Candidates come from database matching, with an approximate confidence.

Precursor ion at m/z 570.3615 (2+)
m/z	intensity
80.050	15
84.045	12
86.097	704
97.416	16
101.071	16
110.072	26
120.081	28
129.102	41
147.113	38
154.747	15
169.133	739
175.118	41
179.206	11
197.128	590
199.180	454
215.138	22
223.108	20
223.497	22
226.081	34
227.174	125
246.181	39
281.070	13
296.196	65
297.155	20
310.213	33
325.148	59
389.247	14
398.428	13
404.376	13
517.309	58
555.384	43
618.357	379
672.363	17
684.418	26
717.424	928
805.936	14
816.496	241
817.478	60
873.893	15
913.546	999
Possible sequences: {"ILPVVTQTLR": "very strong, 99%"}
Elemental formula: C52H94N14O14 | Theoretical neutral mass: 1138.7074 Da | Mass error: +0.9 ppm | Backbone bonds with an ion: 7 of 9 | Source protein: NAD(P)-dependent malic enzyme (ytsJ, A0A060HL99) | Position in protein: 383-392 | Residues the ladder does not order: T8-L9
Fragment ions:
- immonium Q-NH3, 84.045
- immonium L/I, 86.097
- immonium Q, 101.071
- internal PV-CO, 169.133
- y1, 175.118
- internal PV, 197.128
- a2, 199.180
- internal TL, 215.138
- b2, 227.174
- internal PVV, 296.196
- internal LPV, 310.213
- y3, 389.247
- y4, 517.309
- y5, 618.357
- y6, 717.424
- y7, 816.496
- y8, 913.546

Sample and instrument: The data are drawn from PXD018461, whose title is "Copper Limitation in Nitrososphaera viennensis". Derived from Nitrososphaera viennensis EN76. Experimental condition: strain: EN76; material: cells; treatment: copper limitation (TETA chelator); time: 13 days; extract: TRIzol protein extract. The peptides result from digestion with trypsin. Measured on Q Exactive Plus. Fragments with a clear isotope pattern were recalculated as singly charged ions.